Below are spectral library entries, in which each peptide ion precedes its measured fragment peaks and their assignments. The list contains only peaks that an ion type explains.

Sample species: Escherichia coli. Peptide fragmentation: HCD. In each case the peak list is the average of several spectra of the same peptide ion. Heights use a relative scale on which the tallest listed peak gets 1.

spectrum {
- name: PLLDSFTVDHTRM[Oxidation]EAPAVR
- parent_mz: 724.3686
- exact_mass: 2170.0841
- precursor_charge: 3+
     peak_mz      rel_int          ion
     102.055         0.20   E immonium
     110.072         0.45   H immonium
     120.081         0.35   F immonium
     175.119         0.51           y1
     183.150         1.00           a2
     211.144         0.82           b2
     395.197         0.32         y7²⁺
     560.299         0.23  y10-CH4SO²⁺
     592.306         0.32        y10²⁺
     703.032         0.28 precursor-CH4SO³⁺
     703.366         0.64 precursor-CH4SO³⁺+i
     718.364         0.36 precursor-H2O³⁺
     749.875         0.25        y13²⁺
     823.410         0.22        y14²⁺
     834.929         0.22  y15-CH4SO²⁺
     835.420         0.28 y15-CH4SO²⁺+i
     866.922         0.31        y15²⁺
     867.424         0.47      y15²⁺+i
     892.435         0.35  y16-CH4SO²⁺
     915.442         0.19    y16-H2O²⁺
     924.438         0.51        y16²⁺
     948.979         0.44  y17-CH4SO²⁺
     972.477         0.27    y17-NH3²⁺
     980.975         0.81        y17²⁺
    1005.514         0.19  y18-CH4SO²⁺
    1037.518         0.25        y18²⁺
}
Confidence: 0.99

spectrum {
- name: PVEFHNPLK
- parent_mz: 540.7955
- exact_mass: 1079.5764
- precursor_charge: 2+
     peak_mz      rel_int          ion
     120.081         0.58   F immonium
     129.103         0.55       y1-H2O
     130.087         0.34       y1-NH3
     147.113         0.45           y1
     169.133         1.00           a2
     197.129         0.33           b2
     260.197         0.14           y2
     326.171         0.13           b3
     357.250         0.20           y3
     362.674         0.28         b6²⁺
     399.179         0.11     int(FHN)
     411.202         0.10         b7²⁺
     414.177         0.14     int(EFH)
     471.294         0.15           y4
     513.246         0.11    int(VEFH)
     528.220         0.20    int(EFHN)
     608.352         0.10           y5
     724.344         0.14           b6
     755.422         0.13           y6
     866.446         0.09       y7-H2O
     884.463         0.28           y7
}
Confidence: 0.99

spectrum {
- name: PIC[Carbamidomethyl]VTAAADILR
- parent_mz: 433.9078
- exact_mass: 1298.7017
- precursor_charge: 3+
     peak_mz      rel_int          ion
     115.087         0.27   int(AA-CO)
     133.043         0.08 C(cam) immonium
     143.081         0.19      int(AA)
     158.092         0.09       y1-NH3
     159.076         0.08   int(AD-CO)
     175.119         0.59           y1
     183.149         0.27           a2
     187.071         0.10      int(AD)
     201.123         0.20      int(VT)
     211.144         0.15           b2
     229.118         0.09      int(DI)
     232.111         0.09 int(C[Carbamidomethyl]V-CO)
     258.108         0.08     int(AAD)
     260.106         0.08 int(C[Carbamidomethyl]V)
     271.176         0.18       y2-NH3
     288.203         0.38           y2
     300.155         0.07     int(ADI)
     343.143         0.19 int(C[Carbamidomethyl]VT-H2O)
     361.153         0.06 int(C[Carbamidomethyl]VT)
     371.174         0.46           b3
     401.287         0.77           y3
     470.243         0.19           b4
     516.314         1.00           y4
     553.279         0.27       b5-H2O
     571.290         0.12           b5
     587.351         0.86           y5
     624.316         0.19       b6-H2O
     642.327         0.20           b6
     658.388         0.43           y6
     729.425         0.20           y7
}
Confidence: 0.99